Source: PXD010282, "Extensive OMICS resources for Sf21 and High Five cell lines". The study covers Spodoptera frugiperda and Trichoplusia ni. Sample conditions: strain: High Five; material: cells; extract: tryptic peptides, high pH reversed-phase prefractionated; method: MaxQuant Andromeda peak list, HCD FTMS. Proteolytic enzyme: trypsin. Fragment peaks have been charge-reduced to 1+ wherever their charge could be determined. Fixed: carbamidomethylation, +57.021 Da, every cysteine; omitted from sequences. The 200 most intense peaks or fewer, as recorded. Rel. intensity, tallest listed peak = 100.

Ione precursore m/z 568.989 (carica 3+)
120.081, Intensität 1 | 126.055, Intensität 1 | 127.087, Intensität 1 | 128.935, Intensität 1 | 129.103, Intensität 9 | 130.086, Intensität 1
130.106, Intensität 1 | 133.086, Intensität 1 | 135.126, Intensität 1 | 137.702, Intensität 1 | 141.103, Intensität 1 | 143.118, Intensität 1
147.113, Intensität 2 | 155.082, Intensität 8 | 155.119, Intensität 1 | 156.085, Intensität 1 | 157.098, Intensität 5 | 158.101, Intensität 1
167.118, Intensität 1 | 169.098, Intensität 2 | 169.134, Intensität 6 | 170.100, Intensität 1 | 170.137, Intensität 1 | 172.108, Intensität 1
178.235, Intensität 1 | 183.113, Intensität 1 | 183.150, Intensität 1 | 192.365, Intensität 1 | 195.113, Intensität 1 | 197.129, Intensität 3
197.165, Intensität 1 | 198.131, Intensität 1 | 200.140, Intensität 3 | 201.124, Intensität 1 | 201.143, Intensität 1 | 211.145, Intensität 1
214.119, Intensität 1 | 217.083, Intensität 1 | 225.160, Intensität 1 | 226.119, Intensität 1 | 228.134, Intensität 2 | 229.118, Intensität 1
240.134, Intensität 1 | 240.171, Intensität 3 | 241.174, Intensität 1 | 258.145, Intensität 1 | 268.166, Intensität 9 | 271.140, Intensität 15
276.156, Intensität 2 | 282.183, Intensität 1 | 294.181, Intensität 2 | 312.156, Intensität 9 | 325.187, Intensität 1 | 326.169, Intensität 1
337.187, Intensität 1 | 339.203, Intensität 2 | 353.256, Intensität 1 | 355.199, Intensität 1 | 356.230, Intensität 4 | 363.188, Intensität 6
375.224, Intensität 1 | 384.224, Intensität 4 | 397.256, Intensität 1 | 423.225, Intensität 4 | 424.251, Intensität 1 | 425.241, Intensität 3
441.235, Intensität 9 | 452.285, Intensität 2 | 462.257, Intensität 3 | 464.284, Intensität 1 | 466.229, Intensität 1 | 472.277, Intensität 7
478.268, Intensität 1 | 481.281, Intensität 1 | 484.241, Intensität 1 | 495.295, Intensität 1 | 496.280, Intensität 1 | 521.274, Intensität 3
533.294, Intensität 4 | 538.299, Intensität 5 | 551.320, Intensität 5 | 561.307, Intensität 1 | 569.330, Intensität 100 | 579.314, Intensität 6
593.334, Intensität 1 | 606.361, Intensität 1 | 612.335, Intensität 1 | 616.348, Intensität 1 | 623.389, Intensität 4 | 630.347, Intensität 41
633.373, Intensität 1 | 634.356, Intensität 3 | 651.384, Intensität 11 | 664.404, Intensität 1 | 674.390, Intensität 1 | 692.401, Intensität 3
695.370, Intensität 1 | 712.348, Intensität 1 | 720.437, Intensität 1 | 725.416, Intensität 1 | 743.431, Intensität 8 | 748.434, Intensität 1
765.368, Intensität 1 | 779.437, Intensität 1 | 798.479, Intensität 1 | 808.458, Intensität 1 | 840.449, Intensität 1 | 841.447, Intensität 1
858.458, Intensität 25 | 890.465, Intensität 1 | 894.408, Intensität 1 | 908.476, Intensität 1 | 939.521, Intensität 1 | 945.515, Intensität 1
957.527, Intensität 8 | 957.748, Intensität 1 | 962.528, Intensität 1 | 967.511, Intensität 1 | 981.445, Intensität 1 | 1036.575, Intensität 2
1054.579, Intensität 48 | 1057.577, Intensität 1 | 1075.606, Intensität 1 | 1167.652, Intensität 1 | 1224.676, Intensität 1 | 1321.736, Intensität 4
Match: GVNLPGLPVDLPAVSEK
Conf.: low, 50%
Other contenders: GVNLPGIPVDLPAVSEK, low, 50%
Peaks accounted for (first sequence):
- y(1), 147.113
- y(2), 276.156
- y(3), 363.188
- y(4), 462.257
- y(5), 533.294
- y(6), 630.347
- y(7), 743.431
- y(8), 858.458
- y(9), 957.527
- y(10), 1054.579
- y(12), 1224.676
- y(13), 1321.736
- b(2), 157.098
- b(3), 271.140
- b(4), 384.224
- b(5), 481.281
- b(6), 538.299
- b(7), 651.384
- b(8), 748.434
- b(10), 962.528
- y(1)-NH3, 130.086
- y(2)-H2O, 258.145
- y(6)-H2O, 612.335
- y(7)-H2O, 725.416
- y(8)-H2O, 840.449
- y(9)-H2O, 939.521
- y(10)-H2O, 1036.575
- b(6)-NH3, 521.274
- b(7)-H2O, 633.373
- b(7)-NH3, 634.356
- a(2), 129.103
- a(4), 356.230
- a(7), 623.389
- a(8), 720.437
- PG-CO internal, 127.087
- PA-CO internal, 141.103
- PG internal, 155.082
- PA internal, 169.098
- PV-CO internal, 169.134
- LP-CO internal, 183.150
- PV internal, 197.129
- NL-CO internal, 200.140
- DL-CO internal, 201.124
- LP internal, 211.145
- VN internal, 214.119
- SE internal, 217.083
- NL internal, 228.134
- DL internal, 229.118
- LPG internal, 268.166
- LPA internal, 282.183
- PVD internal, 312.156
- NLP internal, 325.187
- DLP internal, 326.169
- PAVS internal, 355.199
- LPVD internal, 425.241
- PGLPV internal, 464.284
- PAVSE internal, 484.241
- PGLPVD internal, 579.314
- PVDLPA internal, 593.334
- a(2) isotope, 130.106
- PG internal isotope, 156.085
- b(2) isotope, 158.101
- PA internal isotope, 170.100
- PV-CO internal isotope, 170.137
- PV internal isotope, 198.131
- NL-CO internal isotope, 201.143